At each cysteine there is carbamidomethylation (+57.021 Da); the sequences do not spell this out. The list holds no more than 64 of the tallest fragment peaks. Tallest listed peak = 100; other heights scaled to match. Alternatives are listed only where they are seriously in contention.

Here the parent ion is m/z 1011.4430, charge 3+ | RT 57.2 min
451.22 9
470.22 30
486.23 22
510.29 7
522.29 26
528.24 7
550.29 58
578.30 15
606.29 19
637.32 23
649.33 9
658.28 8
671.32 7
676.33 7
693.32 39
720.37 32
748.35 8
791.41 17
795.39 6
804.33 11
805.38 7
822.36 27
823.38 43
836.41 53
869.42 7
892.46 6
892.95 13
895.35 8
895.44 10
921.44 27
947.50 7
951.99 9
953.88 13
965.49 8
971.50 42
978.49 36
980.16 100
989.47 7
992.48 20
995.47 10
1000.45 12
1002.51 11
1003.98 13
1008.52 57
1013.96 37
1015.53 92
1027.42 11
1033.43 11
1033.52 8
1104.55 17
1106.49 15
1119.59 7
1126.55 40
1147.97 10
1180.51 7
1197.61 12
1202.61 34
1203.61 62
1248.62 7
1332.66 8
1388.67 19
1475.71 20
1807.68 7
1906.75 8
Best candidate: NQTAAN[+0.9840]GYPDPSSGEDSDVFSTAAASAAAMK (0.85) / other (0.15)
Calculated mass: 3031.2989 Da
Matched intensity: 16%
Bonds covered: 11 of 30
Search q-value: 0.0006
Measured neutral mass: 3031.307 Da
Explained peaks:
451.22 9 unassigned
470.22 30 unassigned
486.23 22 b5
510.29 7 unassigned
522.29 26 unassigned
528.24 7 unassigned
550.29 58 unassigned
578.30 15 y6
606.29 19 unassigned
637.32 23 unassigned
649.33 9 y7
658.28 8 b7
671.32 7 unassigned
676.33 7 unassigned
693.32 39 unassigned
720.37 32 y8
748.35 8 unassigned
791.41 17 y9
795.39 6 unassigned
804.33 11 b8-NH3
805.38 7 unassigned
822.36 27 unassigned
823.38 43 unassigned
836.41 53 unassigned
869.42 7 unassigned
892.46 6 y10
892.95 13 unassigned
895.35 8 unassigned
895.44 10 unassigned
921.44 27 unassigned
947.50 7 unassigned
951.99 9 unassigned
953.88 13 unassigned
965.49 8 unassigned
971.50 42 unassigned
978.49 36 unassigned
980.16 100 unassigned
989.47 7 unassigned
992.48 20 unassigned
995.47 10 unassigned
1000.45 12 y21^2
1002.51 11 unassigned
1003.98 13 unassigned
1008.52 57 unassigned
1013.96 37 unassigned
1015.53 92 unassigned
1027.42 11 unassigned
1033.43 11 b10
1033.52 8 unassigned
1104.55 17 unassigned
1106.49 15 y23^2
1119.59 7 unassigned
1126.55 40 y12
1147.97 10 unassigned
1180.51 7 unassigned
1197.61 12 unassigned
1202.61 34 unassigned
1203.61 62 unassigned
1248.62 7 unassigned
1332.66 8 unassigned
1388.67 19 unassigned
1475.71 20 unassigned
1807.68 7 b18
1906.75 8 b19

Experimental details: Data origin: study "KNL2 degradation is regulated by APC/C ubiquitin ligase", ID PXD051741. The sample analysed here came from Arabidopsis thaliana. Recorded for this sample: extract: IgG bead affinity purification, in-gel tryptic digest. The peptides result from digestion with trypsin. The measurements were made on maXis.